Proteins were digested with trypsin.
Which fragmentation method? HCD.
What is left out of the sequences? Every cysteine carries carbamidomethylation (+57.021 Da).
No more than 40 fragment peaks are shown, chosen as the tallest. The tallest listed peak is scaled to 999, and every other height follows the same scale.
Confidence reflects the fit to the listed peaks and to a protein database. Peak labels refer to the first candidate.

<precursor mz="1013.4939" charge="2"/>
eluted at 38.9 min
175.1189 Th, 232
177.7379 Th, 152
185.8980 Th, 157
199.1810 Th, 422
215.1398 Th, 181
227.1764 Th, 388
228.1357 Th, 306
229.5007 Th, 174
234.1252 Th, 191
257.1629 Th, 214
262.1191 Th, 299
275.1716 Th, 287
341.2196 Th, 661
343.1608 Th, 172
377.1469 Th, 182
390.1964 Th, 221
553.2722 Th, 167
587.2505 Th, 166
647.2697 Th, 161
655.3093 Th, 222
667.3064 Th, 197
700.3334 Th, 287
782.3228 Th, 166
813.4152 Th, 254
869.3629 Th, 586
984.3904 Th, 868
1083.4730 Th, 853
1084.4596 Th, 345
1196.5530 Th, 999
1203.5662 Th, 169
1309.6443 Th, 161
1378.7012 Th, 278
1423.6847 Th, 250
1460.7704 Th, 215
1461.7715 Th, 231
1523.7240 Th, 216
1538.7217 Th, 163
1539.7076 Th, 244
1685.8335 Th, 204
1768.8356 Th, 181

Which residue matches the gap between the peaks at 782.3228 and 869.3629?
A residue mass of 87.0320, that of serine (S), matches the observed gap of 87.0401.

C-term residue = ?
Lysine (K)

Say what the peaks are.
199.1810  a2
227.1764  b2
228.1357  int. LN
234.1252  int. NF-CO
257.1629  y2-H2O
262.1191  int. NF
275.1716  y2
341.2196  b3
343.1608  int. DNL
377.1469  int. NFD
390.1964  y3
553.2722  y4
655.3093  y11 2+
667.3064  y5
700.3334  b6-NH3
782.3228  y6
813.4152  b7-NH3
869.3629  y7
984.3904  y8
1083.4730  y9
1196.5530  y10
1309.6443  y11
1423.6847  y12
1538.7217  y13

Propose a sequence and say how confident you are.
  LLNFDNLLVDSDNYDQK: almost certain, 99%

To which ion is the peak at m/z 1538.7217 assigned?
The m/z 1538.7217 peak is y13, meaning the last 13 residues (DNLLVDSDNYDQK), charge 1+.

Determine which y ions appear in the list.
y2, y3, y4, y5, y6, y7, y8, y9, y10, y11, y12 and y13.

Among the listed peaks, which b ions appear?
b2 and b3.

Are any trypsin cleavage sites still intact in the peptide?
No missed sites.